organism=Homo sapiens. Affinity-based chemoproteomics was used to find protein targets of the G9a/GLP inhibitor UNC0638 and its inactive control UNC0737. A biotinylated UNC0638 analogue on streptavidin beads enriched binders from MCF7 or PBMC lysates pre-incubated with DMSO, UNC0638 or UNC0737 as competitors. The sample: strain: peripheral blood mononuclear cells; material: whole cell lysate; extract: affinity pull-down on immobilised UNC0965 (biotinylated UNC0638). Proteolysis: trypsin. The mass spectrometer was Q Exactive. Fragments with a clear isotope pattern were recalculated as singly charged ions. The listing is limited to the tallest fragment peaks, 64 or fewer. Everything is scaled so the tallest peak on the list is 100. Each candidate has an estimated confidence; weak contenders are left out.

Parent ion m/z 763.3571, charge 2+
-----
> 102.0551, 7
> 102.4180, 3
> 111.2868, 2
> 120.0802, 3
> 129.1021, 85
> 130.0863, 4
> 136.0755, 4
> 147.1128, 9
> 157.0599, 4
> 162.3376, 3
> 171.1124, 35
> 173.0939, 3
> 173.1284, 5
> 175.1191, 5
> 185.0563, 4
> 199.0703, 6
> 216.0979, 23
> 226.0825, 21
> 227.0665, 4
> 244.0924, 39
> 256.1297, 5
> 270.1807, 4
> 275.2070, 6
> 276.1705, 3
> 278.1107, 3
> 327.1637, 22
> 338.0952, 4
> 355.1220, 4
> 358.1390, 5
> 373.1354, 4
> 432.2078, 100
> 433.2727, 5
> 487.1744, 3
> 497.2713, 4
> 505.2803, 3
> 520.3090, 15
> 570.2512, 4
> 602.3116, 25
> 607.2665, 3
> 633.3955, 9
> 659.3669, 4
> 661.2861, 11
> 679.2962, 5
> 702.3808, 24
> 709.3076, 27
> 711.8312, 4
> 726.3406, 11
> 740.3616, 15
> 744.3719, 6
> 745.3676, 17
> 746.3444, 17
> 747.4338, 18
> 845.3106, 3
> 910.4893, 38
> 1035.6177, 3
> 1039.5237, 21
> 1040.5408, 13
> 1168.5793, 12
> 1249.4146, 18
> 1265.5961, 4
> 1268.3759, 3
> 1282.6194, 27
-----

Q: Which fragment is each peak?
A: y1 at 147.1128; y2 at 275.2070; y4 at 433.2727; y5 at 520.3090; y6 at 633.3955; y7 at 747.4338; y8 at 910.4893; y9 at 1039.5237; y10 at 1168.5793; y11 at 1282.6194; b2 at 244.0924; b3 at 358.1390; b4 at 487.1744; y1-H2O at 129.1021; y1-NH3 at 130.0863; y11-NH3 at 1265.5961; b2-H2O at 226.0825; b2-NH3 at 227.0665; a2 at 216.0979; int ENE-H2O at 355.1220; int ENE at 373.1354; immonium E at 102.0551; immonium Y at 136.0755

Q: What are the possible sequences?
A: NENEEYNLSGTKK (confident, 99%)

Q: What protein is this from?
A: Tyrosine-protein kinase JAK2 (JAK2, O60674), residues 457 to 469.

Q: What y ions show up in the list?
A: y1, y2, y4, y5, y6, y7, y8, y9, y10 and y11.

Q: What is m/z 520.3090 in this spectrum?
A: m/z 520.3090 represents y5, namely the last 5 residues (SGTKK), charge 1+.

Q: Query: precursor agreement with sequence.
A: Expected m/z 763.3601; deviation -3.9 ppm.